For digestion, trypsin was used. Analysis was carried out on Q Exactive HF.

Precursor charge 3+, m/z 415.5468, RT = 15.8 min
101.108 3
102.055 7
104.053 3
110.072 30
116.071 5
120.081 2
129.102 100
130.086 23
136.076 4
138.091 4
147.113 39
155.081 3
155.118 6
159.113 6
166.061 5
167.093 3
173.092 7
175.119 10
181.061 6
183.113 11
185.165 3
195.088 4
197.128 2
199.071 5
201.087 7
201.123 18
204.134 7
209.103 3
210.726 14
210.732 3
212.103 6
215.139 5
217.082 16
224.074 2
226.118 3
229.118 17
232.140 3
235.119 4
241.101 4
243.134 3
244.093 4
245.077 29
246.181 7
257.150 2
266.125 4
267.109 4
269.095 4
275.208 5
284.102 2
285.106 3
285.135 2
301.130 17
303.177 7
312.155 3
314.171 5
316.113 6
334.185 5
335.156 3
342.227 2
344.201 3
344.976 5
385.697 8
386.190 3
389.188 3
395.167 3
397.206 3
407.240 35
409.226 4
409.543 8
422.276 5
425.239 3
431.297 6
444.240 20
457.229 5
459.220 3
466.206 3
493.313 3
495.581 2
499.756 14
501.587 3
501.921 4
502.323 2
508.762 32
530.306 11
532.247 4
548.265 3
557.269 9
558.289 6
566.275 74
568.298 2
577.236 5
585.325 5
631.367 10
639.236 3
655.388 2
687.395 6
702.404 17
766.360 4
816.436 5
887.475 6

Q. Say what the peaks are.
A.
147.113: y1 +K
275.208: y2 +K
422.276: y3 +F
493.313: y4 +A
687.395: y6 +GH
344.201: y6²⁺
816.436: y7 +E
887.475: y8 +A
444.240: y8²⁺
508.762: y9²⁺ +E
566.275: y10²⁺ +D
229.118: b2 +ID
129.102: y1-H2O
130.086: y1-NH3
499.756: y9-H2O²⁺
557.269: y10-H2O²⁺
201.123: a2
409.543: parent-H2O³⁺
266.125: int(GHA)
316.113: int(DEA)
395.167: int(AEGH)
101.108: immonium K
102.055: immonium E
110.072: immonium H
120.081: immonium F

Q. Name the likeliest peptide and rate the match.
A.
1. IDEAEGHAFKK (prob. 0.99)

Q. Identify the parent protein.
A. tRNA uridine(34) hydroxylase (trhO, O31457), residues 77 to 87.

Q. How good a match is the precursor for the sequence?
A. The calculated value is m/z 415.5472, and the resulting error is -0.9 ppm.

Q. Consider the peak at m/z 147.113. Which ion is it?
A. The m/z 147.113 peak is y1, meaning the last residue (K), charge 1+.

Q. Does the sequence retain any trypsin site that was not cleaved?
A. Missed after K10; count 1.